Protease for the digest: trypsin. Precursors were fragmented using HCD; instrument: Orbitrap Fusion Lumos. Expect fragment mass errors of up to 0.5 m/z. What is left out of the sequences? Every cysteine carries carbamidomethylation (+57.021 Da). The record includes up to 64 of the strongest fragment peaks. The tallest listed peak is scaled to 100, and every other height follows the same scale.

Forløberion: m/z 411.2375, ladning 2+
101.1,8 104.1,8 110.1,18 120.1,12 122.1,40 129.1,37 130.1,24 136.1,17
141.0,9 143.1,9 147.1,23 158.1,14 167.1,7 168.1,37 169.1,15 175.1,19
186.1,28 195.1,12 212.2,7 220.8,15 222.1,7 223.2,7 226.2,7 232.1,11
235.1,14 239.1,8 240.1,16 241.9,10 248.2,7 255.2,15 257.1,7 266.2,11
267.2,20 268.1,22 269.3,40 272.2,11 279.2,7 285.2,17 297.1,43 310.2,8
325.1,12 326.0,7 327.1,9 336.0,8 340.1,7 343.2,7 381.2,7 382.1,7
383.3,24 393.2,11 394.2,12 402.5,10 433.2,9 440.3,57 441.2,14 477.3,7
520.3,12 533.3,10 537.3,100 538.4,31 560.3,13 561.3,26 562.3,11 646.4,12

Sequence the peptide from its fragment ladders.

Precursor: m/z 411.2375; charge: 2+; neutral mass: 820.460 Da.

The y ladder begins at 19.018 (water plus a proton) and is read from the C-terminus:
y1 175.1: +156.1 = R
y2 272.2: +97.1 = P
y3 343.2: +71.0 = A
y4 440.3: +97.1 = P
y5 537.3: +97.0 = P
Last y ion to MH+: 284.2 = tentatively F + H, or H + M(+15.99), or K/Q + R, order unknown

Stepping through the b ions from the N-terminus, beginning from a proton (1.007):
b2 186.1: +185.1 = tentatively A + N, or G + K/Q, order unknown
b3 285.2: +99.1 = V

So far the sequence reads {185.1}VPPAPR, with masses in place of the unread parts.

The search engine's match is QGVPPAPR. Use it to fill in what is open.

QG accounts for the 185.1 gap (calc. 185.080).
The whole peptide comes to 820.456 Da, against 820.460 measured.

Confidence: 99%
Matched peaks: y(5) 537.3; y(4) 440.3; y(5)(2+) 269.3; b(2)-H2O 168.1; y(5)+i 538.4; b(2) 186.1; b(3)-NH3 268.1; b(3)-H2O 267.2; y(1) 175.1; b(3) 285.2; y(2)-NH3 255.2; y(4)(2+) 220.8; a(2) or y(1)-NH3 158.1; y(4)+i 441.2; y(5)-NH3 520.3; y(2) 272.2; prec-H2O(2+) 402.5; b(6)-NH3 533.3; a(1) 101.1; a(3) 257.1; y(3) 343.2